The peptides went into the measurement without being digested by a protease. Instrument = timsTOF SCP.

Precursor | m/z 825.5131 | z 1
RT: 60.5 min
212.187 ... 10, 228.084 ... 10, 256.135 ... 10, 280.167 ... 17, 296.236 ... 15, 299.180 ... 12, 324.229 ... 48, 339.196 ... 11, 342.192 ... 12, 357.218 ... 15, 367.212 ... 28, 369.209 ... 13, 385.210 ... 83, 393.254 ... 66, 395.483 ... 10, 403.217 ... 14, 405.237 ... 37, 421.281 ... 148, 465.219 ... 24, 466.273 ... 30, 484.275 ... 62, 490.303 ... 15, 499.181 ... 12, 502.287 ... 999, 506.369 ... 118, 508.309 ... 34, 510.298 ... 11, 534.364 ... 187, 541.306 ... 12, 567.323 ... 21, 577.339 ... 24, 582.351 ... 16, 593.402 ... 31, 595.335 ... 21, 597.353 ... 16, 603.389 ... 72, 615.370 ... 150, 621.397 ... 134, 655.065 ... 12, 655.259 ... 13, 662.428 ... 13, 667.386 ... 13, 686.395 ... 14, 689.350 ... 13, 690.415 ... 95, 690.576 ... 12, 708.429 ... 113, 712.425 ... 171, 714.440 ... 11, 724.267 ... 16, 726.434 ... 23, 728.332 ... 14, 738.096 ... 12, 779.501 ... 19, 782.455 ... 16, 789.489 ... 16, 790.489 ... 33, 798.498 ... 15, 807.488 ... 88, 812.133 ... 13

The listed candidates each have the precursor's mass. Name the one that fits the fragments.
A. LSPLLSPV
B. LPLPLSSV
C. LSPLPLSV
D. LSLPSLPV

Selected: B, LPLPLSSV.

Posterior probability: 99%
Annotation: 502.29: y5, 534.36: b5, 712.43: y7, 615.37: y6, 421.28: b4, 621.40: b6, 506.37: a5, 708.43: b7, 690.42: b7-H2O, 385.21: int PLSS, 603.39: b6-H2O, 484.28: y5-H2O, 324.23: b3, 405.24: y4, 508.31: int PLPLS, 593.40: a6, 296.24: a3